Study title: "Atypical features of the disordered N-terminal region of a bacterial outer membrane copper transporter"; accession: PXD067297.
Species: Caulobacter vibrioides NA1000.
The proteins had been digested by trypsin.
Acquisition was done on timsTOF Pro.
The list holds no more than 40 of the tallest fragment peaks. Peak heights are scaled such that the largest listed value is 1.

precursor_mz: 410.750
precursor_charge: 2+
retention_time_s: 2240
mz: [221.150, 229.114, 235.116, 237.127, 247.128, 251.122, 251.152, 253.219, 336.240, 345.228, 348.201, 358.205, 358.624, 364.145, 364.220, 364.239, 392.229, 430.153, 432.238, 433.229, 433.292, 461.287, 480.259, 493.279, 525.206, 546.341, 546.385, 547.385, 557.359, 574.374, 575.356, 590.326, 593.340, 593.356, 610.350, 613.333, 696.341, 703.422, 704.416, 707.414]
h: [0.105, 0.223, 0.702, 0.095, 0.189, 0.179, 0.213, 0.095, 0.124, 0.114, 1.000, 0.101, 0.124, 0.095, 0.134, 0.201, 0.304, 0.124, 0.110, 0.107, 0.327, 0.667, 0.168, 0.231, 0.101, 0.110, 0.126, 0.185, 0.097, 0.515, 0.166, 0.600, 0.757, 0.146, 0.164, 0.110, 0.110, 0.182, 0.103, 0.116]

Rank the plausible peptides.
IPHIIEV, probability 99%

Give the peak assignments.
- y(2)-H2O, 229.114
- y(2), 247.128
- b(3), 348.201
- a(4), 433.292
- b(4), 461.287
- int. HIIE, 493.279
- b(5), 574.374
- int. PHIIE, 590.326
- y(5), 610.350
- b(6), 703.422
- y(6), 707.414